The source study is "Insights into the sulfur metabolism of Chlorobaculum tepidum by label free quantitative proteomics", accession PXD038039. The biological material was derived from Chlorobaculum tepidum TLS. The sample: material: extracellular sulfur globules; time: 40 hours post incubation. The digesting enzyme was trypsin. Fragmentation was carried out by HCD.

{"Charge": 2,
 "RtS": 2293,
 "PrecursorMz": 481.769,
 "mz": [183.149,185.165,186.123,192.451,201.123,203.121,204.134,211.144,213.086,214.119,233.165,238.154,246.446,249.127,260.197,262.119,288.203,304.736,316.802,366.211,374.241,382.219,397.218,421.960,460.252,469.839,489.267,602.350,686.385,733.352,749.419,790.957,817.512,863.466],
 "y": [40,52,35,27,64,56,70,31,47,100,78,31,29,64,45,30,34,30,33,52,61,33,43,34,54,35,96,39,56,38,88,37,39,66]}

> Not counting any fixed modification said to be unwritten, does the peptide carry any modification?
No, there is none to report.

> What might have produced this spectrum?
VNFIDGGLK
Posterior probability: 99%

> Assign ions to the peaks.
260.197	y2
374.241	y4
489.267	y5
602.350	y6
749.419	y7
863.466	y8
214.119	b2
366.211	y7-H2O++
186.123	a2

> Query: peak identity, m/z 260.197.
The ion at m/z 260.197 is y2, corresponding to the last 2 residues (LK), charge 1+.